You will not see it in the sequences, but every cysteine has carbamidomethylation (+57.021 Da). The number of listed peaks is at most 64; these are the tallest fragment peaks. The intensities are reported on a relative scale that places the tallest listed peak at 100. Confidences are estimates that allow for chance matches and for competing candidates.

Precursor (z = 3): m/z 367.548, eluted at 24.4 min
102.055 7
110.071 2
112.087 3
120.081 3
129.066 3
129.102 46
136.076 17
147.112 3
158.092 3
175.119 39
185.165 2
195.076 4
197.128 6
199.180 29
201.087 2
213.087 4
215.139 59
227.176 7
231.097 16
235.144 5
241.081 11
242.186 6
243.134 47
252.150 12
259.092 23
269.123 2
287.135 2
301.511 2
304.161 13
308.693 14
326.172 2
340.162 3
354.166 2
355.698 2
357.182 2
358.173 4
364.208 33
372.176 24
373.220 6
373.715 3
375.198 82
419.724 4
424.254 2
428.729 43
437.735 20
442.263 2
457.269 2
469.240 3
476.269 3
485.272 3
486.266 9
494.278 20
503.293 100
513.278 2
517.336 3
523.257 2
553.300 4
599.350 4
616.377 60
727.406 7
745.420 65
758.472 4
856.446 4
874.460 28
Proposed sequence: ILEEIKAER
ID confidence: very high
Next best: none close
Formula: C48H85N13O16
Theoretical neutral mass: 1099.6237 Da
Peak annotations: 102.055 [E immonium] | 112.087 [R-NH3 immonium] | 158.092 [y_1-NH3] | 175.119 [y_1] | 199.180 [a_2] | 201.087 [int(AE)] | 215.139 [int(LE-CO)] | 227.176 [b_2] | 231.097 [int(EE-CO)] | 241.081 [int(EE-H2O)] | 242.186 [int(IK)] | 243.134 [int(LE)] | 252.150 [y_4(2+)] | 259.092 [int(EE)] | 287.135 [y_2-NH3] | 304.161 [y_2] | 308.693 [y_5(2+)] | 354.166 [int(LEE-H2O)] | 358.173 [y_3-NH3] | 364.208 [y_6-H2O(2+)] | 372.176 [int(LEE)] | 375.198 [y_3] | 428.729 [y_7-H2O(2+)] | 437.735 [y_7(2+)] | 442.263 [int(EIKA)] | 485.272 [y_8-H2O(2+)] | 486.266 [y_4-NH3] | 494.278 [y_8(2+)] | 503.293 [y_4] | 599.350 [y_5-NH3] | 616.377 [y_5] | 727.406 [y_6-H2O] | 745.420 [y_6] | 856.446 [y_7-H2O] | 874.460 [y_7]

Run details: Experimental condition: run type: standard. Precursor fragmentation: HCD. The peptides are synthetic standards.